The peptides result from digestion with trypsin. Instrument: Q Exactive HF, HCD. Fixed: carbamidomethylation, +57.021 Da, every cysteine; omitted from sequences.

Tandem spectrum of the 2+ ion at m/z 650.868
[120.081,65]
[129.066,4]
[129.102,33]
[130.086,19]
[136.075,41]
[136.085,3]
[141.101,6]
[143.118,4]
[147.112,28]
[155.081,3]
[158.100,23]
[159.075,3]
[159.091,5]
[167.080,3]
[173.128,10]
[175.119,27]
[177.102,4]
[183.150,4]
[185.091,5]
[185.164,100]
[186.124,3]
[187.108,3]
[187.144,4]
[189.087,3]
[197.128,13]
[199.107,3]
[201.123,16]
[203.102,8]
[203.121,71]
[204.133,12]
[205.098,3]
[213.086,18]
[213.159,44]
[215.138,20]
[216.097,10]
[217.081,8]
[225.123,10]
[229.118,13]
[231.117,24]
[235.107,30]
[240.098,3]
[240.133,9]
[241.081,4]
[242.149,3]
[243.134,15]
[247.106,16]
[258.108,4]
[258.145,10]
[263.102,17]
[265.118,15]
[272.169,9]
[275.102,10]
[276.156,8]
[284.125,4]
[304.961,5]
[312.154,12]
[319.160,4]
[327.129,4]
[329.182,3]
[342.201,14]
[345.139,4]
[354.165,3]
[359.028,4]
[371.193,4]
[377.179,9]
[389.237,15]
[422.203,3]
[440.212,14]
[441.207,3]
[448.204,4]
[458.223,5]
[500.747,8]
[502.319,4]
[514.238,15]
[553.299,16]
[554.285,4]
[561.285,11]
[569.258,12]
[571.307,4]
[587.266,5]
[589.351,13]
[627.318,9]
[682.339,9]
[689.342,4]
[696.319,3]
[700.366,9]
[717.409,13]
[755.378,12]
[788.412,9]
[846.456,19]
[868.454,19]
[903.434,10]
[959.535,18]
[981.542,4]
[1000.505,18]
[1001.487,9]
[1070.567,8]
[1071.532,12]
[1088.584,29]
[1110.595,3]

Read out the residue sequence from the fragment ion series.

Charge 2+ and m/z 650.868 put the neutral mass of the precursor at 1299.721 Da.

y ions in order from the C-terminus, measured from water plus a proton (19.018):
y1 147.112: +128.094 = K
y2 276.156: +129.044 = E
y3 389.237: +113.081 = L/I
y4 502.319: +113.082 = L/I
y5 589.351: +87.032 = S
y6 717.409: +128.058 = Q
y7 846.456: +129.047 = E
y8 959.535: +113.079 = L/I
y9 1088.584: +129.049 = E
Last y ion to whole peptide (MH+): 212.14 = tentatively L/I + V, order unknown

b series read N-terminus first; origin at a proton (1.007):
b2 213.159: +212.152 = tentatively L/I + V, order unknown
b3 342.201: +129.042 = E

These singly charged ions give only part of the sequence: [212.152]ELEQSLLEK. Each L may be isoleucine.

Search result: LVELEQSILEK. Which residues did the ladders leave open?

- LV: calculated 212.152, observed 212.152
The peptide's calculated mass is 1299.729 Da.

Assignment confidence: very high
Fragment assignments: 129.102 -> y1-18, 130.086 -> y1-17, 147.112 -> y1, 185.164 -> a2, 213.159 -> b2, 258.145 -> y2-18, 276.156 -> y2, 327.129 -> internal EQS-18, 329.182 -> internal QSI, 342.201 -> b3, 345.139 -> internal EQS, 371.193 -> internal LEQ, 389.237 -> y3, 458.223 -> internal LEQS, 502.319 -> y4, 589.351 -> y5, 717.409 -> y6, 846.456 -> y7, 959.535 -> y8, 1070.567 -> y9-18, 1088.584 -> y9